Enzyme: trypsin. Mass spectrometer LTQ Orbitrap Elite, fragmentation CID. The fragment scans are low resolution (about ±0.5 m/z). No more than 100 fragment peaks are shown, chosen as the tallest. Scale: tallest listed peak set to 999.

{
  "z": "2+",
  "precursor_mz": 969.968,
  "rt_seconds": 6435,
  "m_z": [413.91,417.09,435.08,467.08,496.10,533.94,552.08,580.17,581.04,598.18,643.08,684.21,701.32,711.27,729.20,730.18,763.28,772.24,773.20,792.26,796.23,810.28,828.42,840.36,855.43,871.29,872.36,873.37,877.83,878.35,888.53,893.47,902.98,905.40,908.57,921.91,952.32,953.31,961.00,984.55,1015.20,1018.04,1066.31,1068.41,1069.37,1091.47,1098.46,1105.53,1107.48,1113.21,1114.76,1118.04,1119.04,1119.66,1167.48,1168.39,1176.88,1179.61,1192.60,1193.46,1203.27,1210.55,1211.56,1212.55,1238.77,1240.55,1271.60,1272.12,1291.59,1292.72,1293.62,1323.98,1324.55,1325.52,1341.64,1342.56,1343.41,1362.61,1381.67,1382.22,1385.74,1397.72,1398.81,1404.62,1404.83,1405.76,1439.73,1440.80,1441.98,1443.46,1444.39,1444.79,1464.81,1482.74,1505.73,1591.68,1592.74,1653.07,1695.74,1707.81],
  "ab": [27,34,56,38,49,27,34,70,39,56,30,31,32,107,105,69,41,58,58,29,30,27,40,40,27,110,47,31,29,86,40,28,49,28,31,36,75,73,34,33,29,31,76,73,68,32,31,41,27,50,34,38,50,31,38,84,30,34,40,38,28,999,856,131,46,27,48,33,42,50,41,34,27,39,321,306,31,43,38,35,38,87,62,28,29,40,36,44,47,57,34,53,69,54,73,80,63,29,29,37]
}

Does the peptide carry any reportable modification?
No, none to report.

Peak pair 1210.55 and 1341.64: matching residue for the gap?
The interval measures 131.09 and matches methionine (M), residue mass 131.04.

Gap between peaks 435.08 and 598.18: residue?
A gap of 163.10 fits tyrosine (Y), residue mass 163.06.

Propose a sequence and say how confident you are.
{"AIYSYMPEIVEFYTGR": 0.99}

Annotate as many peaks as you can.
- y(4), 496.10
- y(6), 772.24
- y(7), 871.29
- y(10), 1210.55
- y(11), 1341.64
- y(13), 1591.68
- y(14)^2, 878.35
- b(4), 435.08
- b(5), 598.18
- b(6), 729.20
- b(9), 1068.41
- b(10), 1167.48
- b(14), 1707.81
- y(10)-H2O, 1192.60
- y(11)-NH3, 1324.55
- b(4)-H2O, 417.09
- b(5)-H2O, 580.17
- b(6)-H2O, 711.27
- a(6), 701.32
- y(7) isotope, 872.36
- y(10) isotope, 1211.56
- y(11) isotope, 1342.56
- y(13) isotope, 1592.74

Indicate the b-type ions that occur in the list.
b4, b5, b6, b9, b10 and b14.

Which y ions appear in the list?
y4, y6, y7, y10, y11, y13 and y14.

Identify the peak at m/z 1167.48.
m/z 1167.48 is identified as b(10), representing the first 10 residues (AIYSYMPEIV), charge 1+.

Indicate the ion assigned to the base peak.
m/z 1210.55 corresponds to y(10), i.e. the last 10 residues (PEIVEFYTGR), charge 1+.